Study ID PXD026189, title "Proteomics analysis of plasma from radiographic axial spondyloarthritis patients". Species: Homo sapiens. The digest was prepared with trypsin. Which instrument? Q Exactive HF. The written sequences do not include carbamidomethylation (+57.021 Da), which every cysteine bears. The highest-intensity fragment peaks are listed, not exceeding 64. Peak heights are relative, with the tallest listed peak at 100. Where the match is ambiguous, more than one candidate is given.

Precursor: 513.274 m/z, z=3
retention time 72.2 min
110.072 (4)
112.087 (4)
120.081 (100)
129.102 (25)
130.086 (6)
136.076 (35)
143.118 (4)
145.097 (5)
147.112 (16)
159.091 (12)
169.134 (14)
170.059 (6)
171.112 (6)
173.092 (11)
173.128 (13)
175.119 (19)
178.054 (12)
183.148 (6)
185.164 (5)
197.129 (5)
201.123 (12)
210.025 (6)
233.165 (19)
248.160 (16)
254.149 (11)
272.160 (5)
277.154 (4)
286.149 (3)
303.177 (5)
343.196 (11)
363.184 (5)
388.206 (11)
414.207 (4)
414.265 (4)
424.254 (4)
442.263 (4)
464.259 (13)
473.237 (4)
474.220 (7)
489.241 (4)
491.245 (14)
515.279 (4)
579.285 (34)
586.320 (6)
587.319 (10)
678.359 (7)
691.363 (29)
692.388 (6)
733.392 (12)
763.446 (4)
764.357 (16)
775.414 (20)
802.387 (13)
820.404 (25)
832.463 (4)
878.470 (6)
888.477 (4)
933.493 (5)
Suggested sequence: ATVAVYLESLQDTK (prob. 0.99)
Mods: none
Matched intensity: 39%
Cleavages seen: 11 of 13
Protein: Apolipoprotein B-100 (APOB, P04114)
Residues: 2475-2488
Observed mass: 1536.800 Da
Stretches of unproven order: A1-T2, S9-L10
Fragment ions:
- 129.102: y1-H2O+
- 130.086: y1-NH3+
- 136.076: imm(Y)
- 145.097: a2+
- 147.112: y1+
- 173.092: b2+
- 248.160: y2+
- 254.149: b3-H2O+
- 272.160: b3+
- 343.196: b4+
- 363.184: y3+
- 424.254: b5-H2O+
- 442.263: b5+
- 473.237: y4-H2O+
- 474.220: y4-NH3+
- 491.245: y4+
- 586.320: y5-H2O+
- 587.319: b6-H2O+
- 691.363: y6+
- 802.387: y7-H2O+
- 820.404: y7+
- 933.493: y8+